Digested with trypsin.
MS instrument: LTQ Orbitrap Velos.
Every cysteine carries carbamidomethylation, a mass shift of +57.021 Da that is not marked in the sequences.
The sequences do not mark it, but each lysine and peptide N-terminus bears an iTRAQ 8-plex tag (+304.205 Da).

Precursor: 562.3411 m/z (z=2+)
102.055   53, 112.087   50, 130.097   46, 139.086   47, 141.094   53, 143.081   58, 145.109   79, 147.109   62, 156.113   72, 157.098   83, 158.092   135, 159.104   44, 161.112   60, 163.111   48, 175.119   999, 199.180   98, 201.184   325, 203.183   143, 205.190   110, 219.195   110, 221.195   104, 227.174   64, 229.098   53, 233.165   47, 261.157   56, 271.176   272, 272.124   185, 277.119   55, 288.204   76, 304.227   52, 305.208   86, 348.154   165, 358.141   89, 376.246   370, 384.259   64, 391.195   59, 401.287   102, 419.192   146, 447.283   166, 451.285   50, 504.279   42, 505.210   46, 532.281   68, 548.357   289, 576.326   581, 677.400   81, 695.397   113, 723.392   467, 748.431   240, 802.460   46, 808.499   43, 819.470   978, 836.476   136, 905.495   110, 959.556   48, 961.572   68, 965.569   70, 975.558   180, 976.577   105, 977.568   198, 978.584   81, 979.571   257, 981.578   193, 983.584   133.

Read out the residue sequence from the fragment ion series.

The precursor is at m/z 562.3411, its charge is 2+, and its neutral mass is 1122.668 Da.

Here is the y series, read from the C-terminus and starting from water plus a proton (19.018):
y1 175.119: +156.101 = R
y2 288.204: +113.085 = L/I
y3 401.287: +113.083 = L/I
y4 548.357: +147.070 = F
y5 677.400: +129.043 = E
y6 748.431: +71.031 = A
What remains between the final y ion and the whole peptide (MH+)? 375.24 = A with the terminal +304.21

Here is the b series, read from the N-terminus and starting from a proton (1.007):
b1 376.246: +375.239 = A with the terminal +304.21
b2 447.283: +71.037 = A
b3 576.326: +129.043 = E
b4 723.392: +147.066 = F
b5 836.476: +113.084 = L/I
The whole peptide (MH+ - H2O) lies 269.19 above the last b ion, matching a gap that could be L/I + R

Spectrum assigned to AAEFLIR (calc. 1122.670 Da). The ladders do not distinguish L from I.

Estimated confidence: 99%
Peak labels: [(102.055, "immonium E"), (112.087, "immonium R-NH3"), (158.092, "y1-NH3"), (175.119, "y1"), (199.180, "int(LI-CO)"), (227.174, "int(LI)"), (233.165, "int(FL-CO)"), (261.157, "int(FL)"), (271.176, "y2-NH3"), (277.119, "int(EF)"), (288.204, "y2"), (348.154, "int(AEF)"), (376.246, "b1"), (384.259, "y3-NH3"), (401.287, "y3"), (447.283, "b2"), (548.357, "y4"), (576.326, "b3"), (677.400, "y5"), (695.397, "a4"), (723.392, "b4"), (748.431, "y6"), (836.476, "b5")]